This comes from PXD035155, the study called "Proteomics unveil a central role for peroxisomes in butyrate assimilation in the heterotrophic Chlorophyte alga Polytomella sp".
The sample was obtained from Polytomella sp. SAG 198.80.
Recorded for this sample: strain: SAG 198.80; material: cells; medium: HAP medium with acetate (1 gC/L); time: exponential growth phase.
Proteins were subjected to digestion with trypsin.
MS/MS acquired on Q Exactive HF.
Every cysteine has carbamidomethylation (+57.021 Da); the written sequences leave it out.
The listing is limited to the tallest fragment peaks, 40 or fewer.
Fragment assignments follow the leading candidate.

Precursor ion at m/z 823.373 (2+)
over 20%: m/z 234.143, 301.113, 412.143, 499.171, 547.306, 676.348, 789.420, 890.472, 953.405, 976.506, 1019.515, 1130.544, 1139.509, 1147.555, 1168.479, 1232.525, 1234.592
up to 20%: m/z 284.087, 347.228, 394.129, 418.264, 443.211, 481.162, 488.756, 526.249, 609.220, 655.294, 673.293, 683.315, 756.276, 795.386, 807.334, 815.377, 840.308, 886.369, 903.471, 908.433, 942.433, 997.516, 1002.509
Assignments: 234.143: y2 +SK | 347.228: y3 +I | 418.264: y4 +A | 547.306: y5 +E | 676.348: y6 +E | 789.420: y7 +I | 890.472: y8 +T | 1019.515: y9 +E | 1234.592: y11 +SQ | 284.087: b3 +[Gln->pyro-Glu]-QGD | 412.143: b4 +Q | 499.171: b5 +S | 756.276: b7 +QE | 1002.509: y9-NH3 | 1130.544: y10-NH3 | 394.129: b4-H2O | 481.162: b5-H2O | 609.220: b6-H2O | 840.308: b8-NH3 | 301.113: internal GDQ | 443.211: internal IEEA
Best match: [Gln->pyro-Glu]-QGDQSQETIEEAISK
Estimated confidence: very strong, 99%
Modifications: cyclisation to pyroglutamate on the N-terminus | Explained intensity: 63% | Precursor neutral mass: 1644.731 Da | Residues whose order the peaks leave open: Q1-D3, S14-K15